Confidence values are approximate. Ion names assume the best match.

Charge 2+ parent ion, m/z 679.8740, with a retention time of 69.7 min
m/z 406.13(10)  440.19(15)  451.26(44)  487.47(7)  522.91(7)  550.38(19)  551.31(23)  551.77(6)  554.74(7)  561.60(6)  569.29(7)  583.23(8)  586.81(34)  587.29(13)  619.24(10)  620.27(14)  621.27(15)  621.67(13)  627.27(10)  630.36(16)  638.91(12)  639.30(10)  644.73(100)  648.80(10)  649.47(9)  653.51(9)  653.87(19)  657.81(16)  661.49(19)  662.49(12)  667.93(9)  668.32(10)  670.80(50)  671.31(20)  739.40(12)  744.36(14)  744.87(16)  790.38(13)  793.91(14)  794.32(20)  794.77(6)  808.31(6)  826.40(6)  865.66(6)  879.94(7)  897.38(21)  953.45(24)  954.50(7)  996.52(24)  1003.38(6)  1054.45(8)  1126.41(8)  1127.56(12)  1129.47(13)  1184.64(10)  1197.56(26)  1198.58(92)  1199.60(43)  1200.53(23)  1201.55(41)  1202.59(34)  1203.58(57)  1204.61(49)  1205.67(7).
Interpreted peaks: 620.27 -> y6+, 790.38 -> y8+ +GL, 953.45 -> y9+ +Y, 406.13 -> b1+ +(+304.21)-T, 569.29 -> b2+ +Y, 739.40 -> b4+ +GL, 826.40 -> b5+ +S, 897.38 -> b6+ +A, 996.52 -> b7+ +V, 1127.56 -> b8+ +M, 1184.64 -> b9+ +G, 551.31 -> b2-H2O+, 808.31 -> b5-H2O+, 670.80 -> p-H2O++, 954.50 -> y9+ M+1
Hits:
1. (+304.21)-TYGLSAVMGR [99%]
Formula: C53[13C]7H100N14[15N]2O17S | Monoisotopic mass: 1357.7349 Da | Intensity explained: 20% | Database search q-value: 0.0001 | Protein's organism: Streptomyces formicae | Neutral mass: 1357.733 Da | Residues the ladder does not order: G3-L4

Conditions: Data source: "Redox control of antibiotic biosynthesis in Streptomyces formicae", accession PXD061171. Derived from Streptomyces formicae. The sample: material: whole-cell biomass; medium: SFM agar; time: 5 days growth. Proteolytic enzyme: trypsin. Spectra were acquired by CID fragmentation; the instrument was Orbitrap Eclipse. Fragments were measured at unit resolution, so match them within 0.5 m/z.